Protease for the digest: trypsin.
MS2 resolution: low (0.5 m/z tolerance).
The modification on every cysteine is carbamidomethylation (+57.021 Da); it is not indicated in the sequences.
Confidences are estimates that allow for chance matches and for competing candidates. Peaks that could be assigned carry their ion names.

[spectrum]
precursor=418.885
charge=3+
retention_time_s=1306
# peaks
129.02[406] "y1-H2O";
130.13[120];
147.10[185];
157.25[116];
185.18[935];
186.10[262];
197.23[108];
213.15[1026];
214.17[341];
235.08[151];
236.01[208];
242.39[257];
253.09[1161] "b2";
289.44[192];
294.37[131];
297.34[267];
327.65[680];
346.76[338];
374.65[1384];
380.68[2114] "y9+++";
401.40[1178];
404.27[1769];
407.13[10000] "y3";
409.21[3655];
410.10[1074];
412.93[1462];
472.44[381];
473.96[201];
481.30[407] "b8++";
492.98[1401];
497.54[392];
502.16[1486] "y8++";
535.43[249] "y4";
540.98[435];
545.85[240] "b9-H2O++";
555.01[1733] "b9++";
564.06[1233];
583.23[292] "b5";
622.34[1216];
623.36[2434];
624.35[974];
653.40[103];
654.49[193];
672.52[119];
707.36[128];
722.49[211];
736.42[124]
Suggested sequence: DHCVAHKLFK (0.99)
Modified residues: only the fixed ones
Calculated mass: 1253.6339 Da
Bond coverage: 7 of 9
Measured neutral mass: 1253.633 Da
Residues whose order the peaks leave open: C3-A5